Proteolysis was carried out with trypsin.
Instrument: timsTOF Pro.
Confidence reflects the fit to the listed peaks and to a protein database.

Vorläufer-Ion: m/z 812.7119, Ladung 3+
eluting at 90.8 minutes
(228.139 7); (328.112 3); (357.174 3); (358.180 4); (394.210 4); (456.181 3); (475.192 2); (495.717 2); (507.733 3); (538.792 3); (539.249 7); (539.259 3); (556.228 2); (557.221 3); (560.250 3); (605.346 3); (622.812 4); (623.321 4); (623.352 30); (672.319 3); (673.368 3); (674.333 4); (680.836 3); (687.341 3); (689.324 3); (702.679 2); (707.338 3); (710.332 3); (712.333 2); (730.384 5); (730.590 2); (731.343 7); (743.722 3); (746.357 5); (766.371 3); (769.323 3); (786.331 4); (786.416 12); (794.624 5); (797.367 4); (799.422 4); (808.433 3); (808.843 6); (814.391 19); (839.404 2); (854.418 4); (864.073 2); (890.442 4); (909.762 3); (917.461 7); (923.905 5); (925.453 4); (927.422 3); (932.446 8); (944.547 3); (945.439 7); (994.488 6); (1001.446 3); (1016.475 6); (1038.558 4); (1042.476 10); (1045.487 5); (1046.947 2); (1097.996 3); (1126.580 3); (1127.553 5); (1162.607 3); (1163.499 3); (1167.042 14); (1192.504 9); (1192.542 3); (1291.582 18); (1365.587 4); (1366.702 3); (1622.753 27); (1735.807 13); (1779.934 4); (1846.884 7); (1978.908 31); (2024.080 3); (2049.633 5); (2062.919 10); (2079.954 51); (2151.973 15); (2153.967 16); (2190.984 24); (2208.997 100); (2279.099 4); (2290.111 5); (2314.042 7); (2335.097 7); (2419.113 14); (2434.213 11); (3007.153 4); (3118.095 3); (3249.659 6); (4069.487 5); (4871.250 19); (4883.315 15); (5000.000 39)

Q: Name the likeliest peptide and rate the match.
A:
#1 NLETDQIMSIVDC(+57.02)MYPLEHK, probability 0.99

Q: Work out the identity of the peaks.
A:
357.174	b3
539.249	y8++
556.228	b5-NH3
605.346	y5-H2O
623.352	y5
746.357	y12++
786.416	y6
797.367	b7-NH3
814.391	b7
917.461	y7
927.422	b8-H2O
932.446	y15++
945.439	b8
1127.553	b10-H2O
1192.504	y9
1291.582	y10
1622.753	y13
1735.807	y14
1846.884	y15-NH3
1978.908	y16
2062.919	y17-NH3
2079.954	y17
2190.984	y18-H2O
2208.997	y18